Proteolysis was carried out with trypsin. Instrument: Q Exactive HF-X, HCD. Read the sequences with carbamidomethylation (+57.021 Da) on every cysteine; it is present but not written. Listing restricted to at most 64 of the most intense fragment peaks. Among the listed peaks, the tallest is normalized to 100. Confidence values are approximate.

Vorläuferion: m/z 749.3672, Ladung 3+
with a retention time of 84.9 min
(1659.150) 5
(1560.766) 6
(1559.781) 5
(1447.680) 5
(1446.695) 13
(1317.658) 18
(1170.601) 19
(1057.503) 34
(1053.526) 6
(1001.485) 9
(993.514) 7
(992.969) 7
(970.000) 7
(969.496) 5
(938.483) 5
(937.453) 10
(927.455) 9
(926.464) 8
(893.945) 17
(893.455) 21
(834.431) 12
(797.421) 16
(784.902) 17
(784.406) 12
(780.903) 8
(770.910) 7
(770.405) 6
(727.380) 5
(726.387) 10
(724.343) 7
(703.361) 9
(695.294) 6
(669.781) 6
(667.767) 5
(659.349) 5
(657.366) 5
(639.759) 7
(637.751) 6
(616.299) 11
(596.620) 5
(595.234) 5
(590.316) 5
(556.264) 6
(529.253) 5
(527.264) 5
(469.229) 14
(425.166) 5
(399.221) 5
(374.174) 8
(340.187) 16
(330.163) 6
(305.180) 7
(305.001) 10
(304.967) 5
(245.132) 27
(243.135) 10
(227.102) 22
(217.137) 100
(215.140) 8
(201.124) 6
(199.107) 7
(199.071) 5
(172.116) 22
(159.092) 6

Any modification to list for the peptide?
No modification to report.

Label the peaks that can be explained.
305.180 [y3]; 726.387 [y7]; 797.421 [y8]; 399.221 [y8++]; 926.464 [y9]; 1057.503 [y10]; 529.253 [y10++]; 1170.601 [y11]; 1317.658 [y12]; 1446.695 [y13]; 1559.781 [y14]; 893.455 [y16++]; 1001.485 [y18++]; 245.132 [b2]; 374.174 [b3]; 201.124 [y2-NH3]; 992.969 [y18-NH3++]; 217.137 [a2]; 199.107 [internal-PE-CO]; 215.140 [internal-LE-CO]; 227.102 [internal-PE]; 243.135 [internal-LE]; 330.163 [internal-LES]; 340.187 [internal-PEL]; 469.229 [internal-PELE]; 616.299 [internal-PELEF]

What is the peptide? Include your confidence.
MLESPELEFIMEAHNGLSAK (0.99)

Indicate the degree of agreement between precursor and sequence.
Calc. m/z 749.3659, error +1.7 ppm.

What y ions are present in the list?
y3, y7, y8, y9, y10, y11, y12, y13, y14, y16 and y18.